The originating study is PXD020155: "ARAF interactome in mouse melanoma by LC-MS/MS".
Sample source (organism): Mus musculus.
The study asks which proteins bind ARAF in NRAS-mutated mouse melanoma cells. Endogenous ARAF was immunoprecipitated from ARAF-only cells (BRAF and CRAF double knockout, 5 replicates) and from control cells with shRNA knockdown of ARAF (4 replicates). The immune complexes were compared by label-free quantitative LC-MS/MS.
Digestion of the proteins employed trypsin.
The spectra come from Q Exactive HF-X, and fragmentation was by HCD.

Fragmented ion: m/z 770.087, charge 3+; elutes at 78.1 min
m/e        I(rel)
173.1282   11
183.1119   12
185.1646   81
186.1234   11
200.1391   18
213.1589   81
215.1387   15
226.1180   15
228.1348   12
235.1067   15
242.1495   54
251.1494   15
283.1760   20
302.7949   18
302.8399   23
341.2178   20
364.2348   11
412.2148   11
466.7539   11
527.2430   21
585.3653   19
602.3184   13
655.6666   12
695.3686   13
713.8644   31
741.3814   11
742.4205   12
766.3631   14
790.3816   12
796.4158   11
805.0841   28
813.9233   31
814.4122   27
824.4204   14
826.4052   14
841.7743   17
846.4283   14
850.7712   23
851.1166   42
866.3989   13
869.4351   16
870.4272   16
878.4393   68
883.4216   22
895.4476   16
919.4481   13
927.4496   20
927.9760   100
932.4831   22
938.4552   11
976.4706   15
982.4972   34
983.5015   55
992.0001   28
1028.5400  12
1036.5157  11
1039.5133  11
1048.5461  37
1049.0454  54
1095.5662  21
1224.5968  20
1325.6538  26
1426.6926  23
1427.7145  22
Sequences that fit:
* LVLQVESLTTELSAERSFSAK, probability 0.99
PTMs: none
Molecular formula: C101H170N26O35
Intensity explained: 57%
Cleavages seen: 11 of 20
Source protein: Myosin-14 (Myh14, Q6URW6)
Protein positions: 1783-1803
Taxon: Mus musculus
Peak identities: 185.1646 a_2, 200.1391 y_2-H2O, 213.1589 b_2, 215.1387 LT internal, 228.1348 QV internal, 235.1067 SF internal, 242.1495 LQ internal, 341.2178 VLQ internal, 713.8644 y_13^2+, 813.9233 y_15^2+, 824.4204 y_7, 869.4351 y_16-H2O^2+, 878.4393 y_16^2+, 895.4476 y_8, 919.4481 y_17-NH3^2+, 927.9760 y_17^2+, 982.4972 y_9, 983.5015 y_18-NH3^2+, 992.0001 y_18^2+, 1048.5461 y_19^2+, 1049.0454 y_19^2+ 13C, 1095.5662 y_10, 1325.6538 y_12, 1426.6926 y_13